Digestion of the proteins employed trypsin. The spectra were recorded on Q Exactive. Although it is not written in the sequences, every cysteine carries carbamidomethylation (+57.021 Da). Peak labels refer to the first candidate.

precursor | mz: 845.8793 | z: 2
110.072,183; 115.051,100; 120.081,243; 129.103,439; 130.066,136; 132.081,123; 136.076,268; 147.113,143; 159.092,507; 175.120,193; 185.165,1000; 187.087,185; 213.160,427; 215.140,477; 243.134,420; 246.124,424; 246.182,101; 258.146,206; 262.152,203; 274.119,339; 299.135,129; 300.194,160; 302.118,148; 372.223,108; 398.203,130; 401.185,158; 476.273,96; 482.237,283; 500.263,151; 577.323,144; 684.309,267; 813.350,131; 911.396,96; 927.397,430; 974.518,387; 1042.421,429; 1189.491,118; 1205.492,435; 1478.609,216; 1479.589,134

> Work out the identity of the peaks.
136.076 → imm Y
159.092 → imm W
175.120 → y1
185.165 → a2
213.160 → b2
246.124 → internal-SW-CO
262.152 → y2
274.119 → internal-SW
300.194 → b3
482.237 → y4
684.309 → y5
813.350 → y6
927.397 → y7
1042.421 → y8
1205.492 → y9
1478.609 → y11

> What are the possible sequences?
LVSWYDNEW(ox)GYSR
Est. probability: 90%
Alternatives: none

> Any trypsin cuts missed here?
The peptide contains none.

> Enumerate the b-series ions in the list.
b2 and b3.

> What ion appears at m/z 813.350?
Peak m/z 813.350 -> y6: the last 6 residues (EWGYSR), charge 1+.

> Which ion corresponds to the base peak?
The signal at m/z 185.165 is annotated a2: the first 2 residues (LV), charge 1+, minus CO.